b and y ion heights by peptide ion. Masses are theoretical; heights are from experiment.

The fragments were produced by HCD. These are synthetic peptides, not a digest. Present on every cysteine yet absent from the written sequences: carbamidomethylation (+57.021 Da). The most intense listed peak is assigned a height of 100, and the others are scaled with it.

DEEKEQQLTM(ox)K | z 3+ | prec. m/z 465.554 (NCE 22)
147.113,2 = y1 | 245.077,35 = b2 | 254.644,2 = y4(2+) | 294.148,3 = y2 | 318.673,2 = y5(2+) | 374.119,3 = b3 | 380.161,4 = b6(2+) | 395.196,21 = y3 |
500.733,2 = b8(2+) | 508.280,23 = y4 | 511.271,17 = y8(2+) | 575.792,100 = y9(2+) | 636.339,7 = y5 | 640.314,5 = y10(2+) | 759.316,4 = b6 | 887.374,5 = b7 |
893.440,2 = y7

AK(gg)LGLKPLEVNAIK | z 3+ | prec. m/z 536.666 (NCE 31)
147.113,15 = y1 | 260.197,4 = y2 | 314.182,13 = b2 | 331.234,2 = y3 | 411.763,2 = b7(2+) | 427.266,10 = b3 | 442.266,41 = y8(2+) | 445.277,5 = y4 |
468.305,2 = b8(2+) | 484.288,4 = b4 | 506.314,13 = y9(2+) | 532.827,2 = b9(2+) | 544.345,9 = y5 | 562.856,2 = y10(2+) | 582.361,5 = b10(2+) | 591.366,32 = y11(2+) |
597.372,16 = b5 | 639.382,7 = b11(2+) | 647.908,100 = y12(2+) | 673.388,20 = y6 | 674.901,7 = b12(2+) | 725.467,4 = b6 | 768.977,7 = y13(2+) | 786.472,14 = y7 |
883.525,65 = y8 | 1011.620,3 = y9 | 1064.646,1 = b9

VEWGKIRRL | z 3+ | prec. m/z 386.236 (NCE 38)
132.102,10 = y1 | 229.118,15 = b2 | 288.203,19 = y2 | 343.245,7 = y5(2+) | 371.756,47 = y6(2+) | 444.304,8 = y3 | 464.796,100 = y7(2+) | 529.317,47 = y8(2+) |
557.388,3 = y4 | 685.483,3 = y5 | 742.505,12 = y6

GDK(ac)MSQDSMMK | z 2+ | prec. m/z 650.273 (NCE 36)
147.113,24 = y1 | 173.056,8 = b2 | 278.153,30 = y2 | 343.161,100 = b3 | 409.194,18 = y3 | 474.202,3 = b4 | 496.226,31 = y4 | 611.253,23 = y5 |
739.311,10 = y6 | 826.343,83 = y7 | 957.384,48 = y8 | 1127.489,2 = y9

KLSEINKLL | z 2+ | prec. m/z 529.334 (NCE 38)
132.102,60 = y1 | 242.186,53 = b2 | 245.186,40 = y2 | 329.218,13 = b3 | 373.281,33 = y3 | 458.261,20 = b4 | 463.787,13 = b8(2+) | 487.324,27 = y4 |
571.345,40 = b5 | 600.408,7 = y5 | 685.388,100 = b6 | 813.483,60 = b7 | 816.483,27 = y7 | 926.567,7 = b8 | 929.567,7 = y8

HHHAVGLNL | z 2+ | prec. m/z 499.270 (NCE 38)
132.102,24 = y1 | 242.114,55 = b4(2+) | 246.145,27 = y2 | 275.125,100 = b2 | 291.648,25 = b5(2+) | 320.159,72 = b6(2+) | 376.701,12 = b7(2+) | 412.184,47 = b3 |
433.723,9 = b8(2+) | 483.221,49 = b4 | 582.290,20 = b5 | 639.311,57 = b6 | 752.395,22 = b7 | 866.438,8 = b8

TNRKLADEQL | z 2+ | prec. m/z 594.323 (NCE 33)
132.102,13 = y1 | 216.098,9 = b2 | 260.160,20 = y2 | 307.193,5 = b5(2+) | 342.711,6 = b6(2+) | 372.199,17 = b3 | 400.225,60 = b7(2+) | 464.746,32 = b8(2+) |
500.294,25 = b4 | 528.775,60 = b9(2+) | 543.799,3 = y9(2+) | 613.378,42 = b5 | 684.415,51 = b6 | 799.442,100 = b7 | 816.446,3 = y7 | 928.485,77 = b8 |
972.547,3 = y8 | 1056.543,12 = b9

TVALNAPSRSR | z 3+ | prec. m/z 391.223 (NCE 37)
175.119,33 = y1 | 201.123,31 = b2 | 262.151,13 = y2 | 272.160,3 = b3 | 301.672,23 = y5(2+) | 337.191,23 = y6(2+) | 394.212,24 = y7(2+) | 418.252,2 = y3 |
450.754,36 = y8(2+) | 486.273,100 = y9(2+) | 505.284,2 = y4 | 535.807,7 = y10(2+) | 602.337,30 = y5 | 673.374,10 = y6 | 787.417,13 = y7

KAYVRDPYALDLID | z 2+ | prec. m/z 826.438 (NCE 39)
134.045,4 = y1 | 200.139,20 = b2 | 247.129,48 = y2 | 363.203,13 = b3 | 415.730,9 = b7(2+) | 462.271,13 = b4 | 497.261,30 = b8(2+) | 532.780,63 = b9(2+) |
589.322,24 = b10(2+) | 618.372,28 = b5 | 646.835,78 = b11(2+) | 703.377,9 = b12(2+) | 733.399,98 = b6 | 830.452,7 = b7 | 993.515,20 = b8 | 1064.552,41 = b9 |
1177.636,9 = b10 | 1292.663,100 = b11 | 1405.747,2 = b12

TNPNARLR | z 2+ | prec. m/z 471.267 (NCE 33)
175.119,27 = y1 | 216.098,27 = b2 | 288.203,5 = y2 | 363.722,100 = y6(2+) | 420.744,27 = y7(2+) | 515.341,5 = y4 | 654.332,9 = b6 | 726.437,45 = y6 |
767.416,5 = b7

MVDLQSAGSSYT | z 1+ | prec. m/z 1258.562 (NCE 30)
231.116,18 = b2 | 283.129,5 = y2 | 346.143,100 = b3 | 459.227,31 = b4 | 514.214,3 = y5 | 587.286,24 = b5 | 672.284,11 = y7 | 674.318,17 = b6 |
745.355,11 = b7 | 800.342,4 = y8 | 802.376,7 = b8 | 889.408,8 = b9

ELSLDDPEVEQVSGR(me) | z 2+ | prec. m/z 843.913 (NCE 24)
189.135,1 = y1 | 243.134,10 = b2 | 246.156,6 = y2 | 330.166,12 = b3 | 333.188,20 = y3 | 432.257,10 = y4 | 443.250,4 = b4 | 507.764,19 = y9(2+) |
558.277,11 = b5 | 560.315,13 = y5 | 565.278,6 = y10(2+) | 622.791,3 = y11(2+) | 673.304,26 = b6 | 679.333,11 = y12(2+) | 689.358,33 = y6 | 722.849,37 = y13(2+) |
779.391,3 = y14(2+) | 788.426,13 = y7 | 899.399,4 = b8 | 917.469,6 = y8 | 998.468,7 = b9 | 1014.521,100 = y9 | 1127.510,3 = b10 | 1129.548,41 = y10 |
1244.575,46 = y11 | 1255.569,3 = b11 | 1354.637,5 = b12 | 1357.659,11 = y12 | 1444.691,11 = y13